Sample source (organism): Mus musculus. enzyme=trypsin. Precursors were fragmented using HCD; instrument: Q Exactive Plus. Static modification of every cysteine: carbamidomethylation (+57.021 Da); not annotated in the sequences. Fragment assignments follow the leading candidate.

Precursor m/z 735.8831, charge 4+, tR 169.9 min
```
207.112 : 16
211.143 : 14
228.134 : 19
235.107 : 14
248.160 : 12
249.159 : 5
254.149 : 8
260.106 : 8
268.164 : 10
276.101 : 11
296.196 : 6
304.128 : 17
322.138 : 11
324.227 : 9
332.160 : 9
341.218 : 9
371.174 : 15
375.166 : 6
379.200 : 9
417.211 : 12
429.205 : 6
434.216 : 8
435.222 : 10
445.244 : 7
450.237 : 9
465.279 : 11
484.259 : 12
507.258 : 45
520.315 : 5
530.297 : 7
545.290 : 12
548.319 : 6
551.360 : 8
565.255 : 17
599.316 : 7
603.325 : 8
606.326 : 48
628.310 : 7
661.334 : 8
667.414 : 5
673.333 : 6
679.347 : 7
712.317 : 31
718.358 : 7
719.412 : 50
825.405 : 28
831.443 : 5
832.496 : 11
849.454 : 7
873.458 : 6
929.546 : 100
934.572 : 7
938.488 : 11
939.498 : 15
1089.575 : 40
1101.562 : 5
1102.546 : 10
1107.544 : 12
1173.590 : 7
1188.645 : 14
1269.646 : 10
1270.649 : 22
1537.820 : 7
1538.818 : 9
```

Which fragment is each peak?
| m/z | ion |
|---|---|
| 248.160 | y(2) |
| 379.200 | y(3) |
| 450.237 | y(4) |
| 507.258 | y(5) |
| 606.326 | y(6) |
| 719.412 | y(7) |
| 832.496 | y(8) |
| 929.546 | y(9) |
| 465.279 | y(9)^2+ |
| 1089.575 | y(10) |
| 545.290 | y(10)^2+ |
| 1188.645 | y(11) |
| 235.107 | b(2) |
| 322.138 | b(3) |
| 435.222 | b(4) |
| 679.347 | b(6) |
| 849.454 | b(8) |
| 1107.544 | b(11) |
| 304.128 | b(3)-H2O |
| 417.211 | b(4)-H2O |
| 530.297 | b(5)-H2O |
| 661.334 | b(6)-H2O |
| 718.358 | b(7)-H2O |
| 831.443 | b(8)-H2O |
| 207.112 | a(2) |
| 211.143 | internal PI |
| 228.134 | internal VGA |
| 260.106 | internal VC |
| 276.101 | internal SGM |
| 324.227 | internal PII |
| 341.218 | internal IVGA |
| 371.174 | internal CPI |
| 375.166 | internal SGMV |
| 445.244 | internal SILM |
| 484.259 | internal CPII |

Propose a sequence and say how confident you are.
{"YASILMGISNGVGTLSGMVCPIIVGAMTK": 0.90, "YASILMGISNGVGTLSGMVCPLIVGAMTK": 0.05}
These differ only by I and L, which have the same mass.

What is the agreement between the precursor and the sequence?
The calculated value is m/z 735.8821, and the resulting error is +1.4 ppm.

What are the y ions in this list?
y2, y3, y4, y5, y6, y7, y8, y9, y10 and y11.